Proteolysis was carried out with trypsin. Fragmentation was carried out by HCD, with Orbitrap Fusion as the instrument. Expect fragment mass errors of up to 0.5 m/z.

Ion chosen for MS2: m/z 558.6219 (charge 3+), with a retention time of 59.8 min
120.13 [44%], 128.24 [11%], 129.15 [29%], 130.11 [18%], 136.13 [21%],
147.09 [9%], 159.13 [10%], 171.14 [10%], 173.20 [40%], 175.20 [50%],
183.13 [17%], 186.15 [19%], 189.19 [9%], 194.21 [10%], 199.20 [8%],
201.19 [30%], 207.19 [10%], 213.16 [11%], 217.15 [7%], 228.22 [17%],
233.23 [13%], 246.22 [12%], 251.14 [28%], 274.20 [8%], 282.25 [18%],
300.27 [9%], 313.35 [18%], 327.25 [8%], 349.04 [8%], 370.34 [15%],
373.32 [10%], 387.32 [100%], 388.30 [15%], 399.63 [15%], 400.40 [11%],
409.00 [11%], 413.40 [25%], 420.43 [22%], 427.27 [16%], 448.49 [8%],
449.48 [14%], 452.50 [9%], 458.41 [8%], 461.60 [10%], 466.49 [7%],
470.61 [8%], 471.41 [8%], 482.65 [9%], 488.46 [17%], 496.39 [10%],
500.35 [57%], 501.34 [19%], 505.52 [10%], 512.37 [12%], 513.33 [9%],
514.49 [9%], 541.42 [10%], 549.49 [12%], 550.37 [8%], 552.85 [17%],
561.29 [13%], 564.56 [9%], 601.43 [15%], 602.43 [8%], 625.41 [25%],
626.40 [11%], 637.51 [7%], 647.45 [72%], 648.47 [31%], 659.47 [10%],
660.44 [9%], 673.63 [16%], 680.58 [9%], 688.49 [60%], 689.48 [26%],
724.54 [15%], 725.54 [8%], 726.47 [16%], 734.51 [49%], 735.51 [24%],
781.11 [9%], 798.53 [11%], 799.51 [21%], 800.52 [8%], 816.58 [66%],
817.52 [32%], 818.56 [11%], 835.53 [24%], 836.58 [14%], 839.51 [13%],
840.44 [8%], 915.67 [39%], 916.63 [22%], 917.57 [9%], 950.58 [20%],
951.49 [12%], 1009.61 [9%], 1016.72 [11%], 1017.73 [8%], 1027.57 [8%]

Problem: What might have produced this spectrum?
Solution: {"LGKNPDVDTSFLPDR": 0.99}

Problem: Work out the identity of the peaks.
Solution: {"y3": 387.32, "y5": 647.45, "y12(2+)": 688.49, "y4": 500.35, "y1": 175.20, "y6": 734.51, "imm F": 120.13, "y5 13C": 648.47, "b6": 625.41, "b4": 413.40, "y7": 835.53, "y6 13C": 735.51, "b8(2+)": 420.43, "y8": 950.58, "y4 13C": 501.34, "b6(2+)": 313.35, "b3-NH3": 282.25, "b7": 724.54, "y3 13C": 388.30, "y7 13C": 836.58, "b8": 839.51, "y8 13C": 951.49, "b6 13C": 626.40, "b2": 171.14, "b4(2+)": 207.19, "y14(2+)": 781.11, "b10(2+)": 514.49, "b10-H2O": 1009.61, "b8 13C": 840.44, "b7 13C": 725.54, "b10": 1027.57}

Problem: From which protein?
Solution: Protein FAM50A (FAM50A, Q14320), residues 156 to 170 (not unique: other genes encoding it, 1).